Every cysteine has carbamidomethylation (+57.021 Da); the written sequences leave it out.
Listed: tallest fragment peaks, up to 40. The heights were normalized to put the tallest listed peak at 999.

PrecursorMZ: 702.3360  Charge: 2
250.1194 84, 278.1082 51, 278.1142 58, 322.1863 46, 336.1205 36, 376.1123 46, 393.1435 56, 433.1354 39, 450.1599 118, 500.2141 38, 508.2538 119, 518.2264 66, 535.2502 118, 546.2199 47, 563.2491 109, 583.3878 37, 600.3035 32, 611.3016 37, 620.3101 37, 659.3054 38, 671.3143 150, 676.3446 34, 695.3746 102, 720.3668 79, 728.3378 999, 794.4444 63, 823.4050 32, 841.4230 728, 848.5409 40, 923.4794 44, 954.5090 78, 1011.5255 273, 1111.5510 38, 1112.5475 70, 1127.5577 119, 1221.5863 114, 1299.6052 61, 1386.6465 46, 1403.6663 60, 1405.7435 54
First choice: NYDGLLGYGEFR
Assignment confidence: confident
Next best: none
Modified residues: none | Mass error: +4.1 ppm | Matched intensity: 74% | Cleavages seen: 8 of 11 | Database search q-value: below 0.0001 | Observed mass: 1402.657 Da | Order not fixed by the main ion series: N1-Y2, G9-E10, F11-R12
Peak annotations:
250.1194 84 a2, 278.1082 51 unassigned, 278.1142 58 b2, 322.1863 46 y2, 336.1205 36 internal YDG, 376.1123 46 b3-NH3, 393.1435 56 b3, 433.1354 39 b4-NH3, 450.1599 118 b4, 500.2141 38 unassigned, 508.2538 119 y4, 518.2264 66 unassigned, 535.2502 118 a5, 546.2199 47 b5-NH3, 563.2491 109 b5, 583.3878 37 unassigned, 600.3035 32 unassigned, 611.3016 37 unassigned, 620.3101 37 unassigned, 659.3054 38 b6-NH3, 671.3143 150 y5, 676.3446 34 unassigned, 695.3746 102 unassigned, 720.3668 79 unassigned, 728.3378 999 y6, 794.4444 63 unassigned, 823.4050 32 y7-H2O, 841.4230 728 y7, 848.5409 40 unassigned, 923.4794 44 unassigned, 954.5090 78 y8, 1011.5255 273 y9, 1111.5510 38 unassigned, 1112.5475 70 unassigned, 1127.5577 119 unassigned, 1221.5863 114 unassigned, 1299.6052 61 unassigned, 1386.6465 46 unassigned, 1403.6663 60 precursor, 1405.7435 54 unassigned

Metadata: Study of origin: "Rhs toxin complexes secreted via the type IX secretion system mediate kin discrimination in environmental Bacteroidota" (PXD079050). The sample was sourced from Chryseobacterium nematophagum. Sample details: material: culture supernatant (secreted proteins); genotype: wild type; time: overnight culture; extract: TCA precipitation. The digesting enzyme was trypsin. The spectra were recorded on timsTOF HT.